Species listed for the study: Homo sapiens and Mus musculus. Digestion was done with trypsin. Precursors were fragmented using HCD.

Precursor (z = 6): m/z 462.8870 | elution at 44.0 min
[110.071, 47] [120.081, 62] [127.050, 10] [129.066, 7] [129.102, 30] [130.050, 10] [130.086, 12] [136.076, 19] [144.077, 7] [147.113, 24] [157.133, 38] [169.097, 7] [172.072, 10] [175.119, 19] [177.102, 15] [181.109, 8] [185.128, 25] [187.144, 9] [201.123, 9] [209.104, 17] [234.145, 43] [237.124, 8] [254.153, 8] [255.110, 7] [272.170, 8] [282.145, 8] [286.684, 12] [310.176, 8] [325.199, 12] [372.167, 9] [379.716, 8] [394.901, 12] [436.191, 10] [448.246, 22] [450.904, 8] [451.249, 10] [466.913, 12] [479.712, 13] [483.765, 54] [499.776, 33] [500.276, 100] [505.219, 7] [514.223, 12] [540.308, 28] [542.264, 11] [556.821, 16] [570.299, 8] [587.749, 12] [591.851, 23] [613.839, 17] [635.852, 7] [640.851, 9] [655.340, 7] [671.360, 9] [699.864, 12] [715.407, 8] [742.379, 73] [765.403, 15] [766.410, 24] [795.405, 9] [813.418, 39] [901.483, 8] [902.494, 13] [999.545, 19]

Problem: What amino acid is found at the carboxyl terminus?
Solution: Arginine, symbol R.

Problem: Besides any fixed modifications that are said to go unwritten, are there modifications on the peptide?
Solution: No reportable modification.

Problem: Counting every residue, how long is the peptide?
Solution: Length: 24 residues.

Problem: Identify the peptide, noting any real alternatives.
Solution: HAYSFHQSSEEAGDFLAHADLQRR (99%)

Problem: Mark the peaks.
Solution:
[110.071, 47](imm H) [120.081, 62](imm F) [127.050, 10](?) [129.066, 7](?) [129.102, 30](?) [130.050, 10](?) [130.086, 12](?) [136.076, 19](imm Y) [144.077, 7](?) [147.113, 24](?) [157.133, 38](?) [169.097, 7](?) [172.072, 10](?) [175.119, 19](y1) [177.102, 15](?) [181.109, 8](a2) [185.128, 25](?) [187.144, 9](?) [201.123, 9](?) [209.104, 17](b2) [234.145, 43](?) [237.124, 8](?) [254.153, 8](?) [255.110, 7](?) [272.170, 8](?) [282.145, 8](?) [286.684, 12](y4++) [310.176, 8](?) [325.199, 12](?) [372.167, 9](b3) [379.716, 8](y6++) [394.901, 12](?) [436.191, 10](b7++) [448.246, 22](y7++) [450.904, 8](?) [451.249, 10](?) [466.913, 12](y12+++) [479.712, 13](b8++) [483.765, 54](y8++) [499.776, 33](?) [500.276, 100](?) [505.219, 7](?) [514.223, 12](b9-H2O++) [540.308, 28](y9++) [542.264, 11](?) [556.821, 16](?) [570.299, 8](?) [587.749, 12](b10++) [591.851, 23](?) [613.839, 17](y10++) [635.852, 7](?) [640.851, 9](?) [655.340, 7](?) [671.360, 9](y11++) [699.864, 12](y12++) [715.407, 8](?) [742.379, 73](?) [765.403, 15](?) [766.410, 24](?) [795.405, 9](?) [813.418, 39](?) [901.483, 8](?) [902.494, 13](?) [999.545, 19](?)

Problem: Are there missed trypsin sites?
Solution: The sequence shows 1: after R23.

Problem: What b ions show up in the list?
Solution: b2, b3, b7, b8 and b10.

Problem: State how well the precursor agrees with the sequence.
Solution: -0.6 ppm, based on a calculated m/z of 462.8873.